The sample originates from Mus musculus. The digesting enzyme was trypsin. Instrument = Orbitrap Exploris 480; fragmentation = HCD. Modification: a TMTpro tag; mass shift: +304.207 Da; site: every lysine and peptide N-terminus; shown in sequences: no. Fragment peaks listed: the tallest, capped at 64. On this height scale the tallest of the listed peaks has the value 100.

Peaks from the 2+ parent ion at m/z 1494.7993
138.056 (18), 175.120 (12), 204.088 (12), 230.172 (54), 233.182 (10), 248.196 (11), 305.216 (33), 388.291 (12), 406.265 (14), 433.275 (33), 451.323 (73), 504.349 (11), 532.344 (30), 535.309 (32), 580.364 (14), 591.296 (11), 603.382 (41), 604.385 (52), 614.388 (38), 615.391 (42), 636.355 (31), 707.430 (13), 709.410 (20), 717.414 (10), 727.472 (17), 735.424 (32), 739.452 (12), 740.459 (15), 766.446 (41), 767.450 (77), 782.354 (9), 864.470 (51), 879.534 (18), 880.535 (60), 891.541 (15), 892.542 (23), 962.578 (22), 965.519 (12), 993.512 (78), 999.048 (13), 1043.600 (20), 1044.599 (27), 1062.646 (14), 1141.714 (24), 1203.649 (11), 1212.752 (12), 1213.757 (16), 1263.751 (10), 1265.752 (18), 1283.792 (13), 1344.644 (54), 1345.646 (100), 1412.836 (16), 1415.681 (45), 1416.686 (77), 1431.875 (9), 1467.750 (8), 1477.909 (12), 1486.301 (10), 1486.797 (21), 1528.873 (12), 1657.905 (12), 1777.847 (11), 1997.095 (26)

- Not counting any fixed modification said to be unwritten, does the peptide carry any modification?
  No, nothing to report.

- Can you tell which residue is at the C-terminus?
  K, lysine.

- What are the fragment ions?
  451.323 = y1, 580.364 = y2, 709.410 = y3, 1141.714 = y4, 1212.752 = y5, 1283.792 = y6, 1412.836 = y7, 406.265 = b1, 535.309 = b2, 636.355 = b3, 735.424 = b4, 864.470 = b5, 993.512 = b6, 1203.649 = b8, 717.414 = b4-H2O, 707.430 = a4, 965.519 = a6, 305.216 = intact tag, 1213.757 = y5+i

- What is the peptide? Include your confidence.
  TETVEEPLEEDEAAKEEK
Estimated probability: 0.99
Runners-up: none close

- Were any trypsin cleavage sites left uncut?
  It contains 1, located after K15.

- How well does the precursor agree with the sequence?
  The calculated m/z equals 1494.7895; accordingly, the error equals +6.6 ppm.

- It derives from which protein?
  Endoplasmin (Hsp90b1, P08113), residues 286 to 303.